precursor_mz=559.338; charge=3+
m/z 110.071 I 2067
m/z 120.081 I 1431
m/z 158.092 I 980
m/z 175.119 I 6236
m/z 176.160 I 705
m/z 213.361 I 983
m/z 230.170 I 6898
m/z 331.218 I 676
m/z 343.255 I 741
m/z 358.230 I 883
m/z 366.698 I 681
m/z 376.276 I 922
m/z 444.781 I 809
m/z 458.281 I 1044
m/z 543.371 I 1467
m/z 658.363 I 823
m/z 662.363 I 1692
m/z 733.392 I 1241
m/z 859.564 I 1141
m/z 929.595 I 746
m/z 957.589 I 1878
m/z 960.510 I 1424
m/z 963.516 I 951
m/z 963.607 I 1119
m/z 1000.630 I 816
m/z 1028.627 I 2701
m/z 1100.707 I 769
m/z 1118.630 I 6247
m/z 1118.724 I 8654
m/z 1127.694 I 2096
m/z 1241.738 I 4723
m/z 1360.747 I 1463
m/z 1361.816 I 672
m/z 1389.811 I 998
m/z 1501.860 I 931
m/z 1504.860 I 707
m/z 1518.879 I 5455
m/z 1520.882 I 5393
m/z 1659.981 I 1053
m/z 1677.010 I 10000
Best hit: (+229.16)-QK(+229.16)NQAVNFLR
Certainty: high
Mods: a TMT 6/10/11-plex tag on the N-terminus and a TMT 6/10/11-plex tag on K2
Chemical formula: C69[13C]8H128N20[15N]2O19
Theoretical neutral mass: 1674.9935 Da
Explained intensity: 33%
Cleavages seen: 6 of 9
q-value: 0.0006
From protein: Charged multivesicular body protein 1b (CHMP1B, Q7LBR1)
Taxon: Homo sapiens
Neutral mass: 1674.992 Da
Residues whose order the peaks leave open: K2-Q4, F8-L9
Fragment matches:
m/z 110.071 I 2067 (unassigned)
m/z 120.081 I 1431 (imm(F))
m/z 158.092 I 980 (y1-NH3)
m/z 175.119 I 6236 (y1)
m/z 176.160 I 705 (unassigned)
m/z 213.361 I 983 (unassigned)
m/z 230.170 I 6898 (whole tag)
m/z 331.218 I 676 (unassigned)
m/z 343.255 I 741 (unassigned)
m/z 358.230 I 883 (b1)
m/z 366.698 I 681 (unassigned)
m/z 376.276 I 922 (unassigned)
m/z 444.781 I 809 (unassigned)
m/z 458.281 I 1044 (unassigned)
m/z 543.371 I 1467 (unassigned)
m/z 658.363 I 823 (unassigned)
m/z 662.363 I 1692 (unassigned)
m/z 733.392 I 1241 (unassigned)
m/z 859.564 I 1141 (unassigned)
m/z 929.595 I 746 (a4)
m/z 957.589 I 1878 (b4)
m/z 960.510 I 1424 (unassigned)
m/z 963.516 I 951 (unassigned)
m/z 963.607 I 1119 (unassigned)
m/z 1000.630 I 816 (a5)
m/z 1028.627 I 2701 (b5)
m/z 1100.707 I 769 (unassigned)
m/z 1118.630 I 6247 (unassigned)
m/z 1118.724 I 8654 (unassigned)
m/z 1127.694 I 2096 (b6)
m/z 1241.738 I 4723 (b7)
m/z 1360.747 I 1463 (unassigned)
m/z 1361.816 I 672 (unassigned)
m/z 1389.811 I 998 (unassigned)
m/z 1501.860 I 931 (unassigned)
m/z 1504.860 I 707 (unassigned)
m/z 1518.879 I 5455 (unassigned)
m/z 1520.882 I 5393 (unassigned)
m/z 1659.981 I 1053 (unassigned)
m/z 1677.010 I 10000 (unassigned)

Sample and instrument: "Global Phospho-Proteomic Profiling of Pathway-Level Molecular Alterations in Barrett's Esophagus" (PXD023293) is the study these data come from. Organism: Homo sapiens. Experimental condition: material: esophageal biopsy; multiplexed: Barrett's esophagus, paired adjacent normal and non-Barrett's control biopsies. The peptides come from proteins digested with trypsin. Note that the instrument was Q Exactive HF-X. These are deconvoluted peaks, so an ion of higher charge, the precursor included, can appear at its 1+ m/z.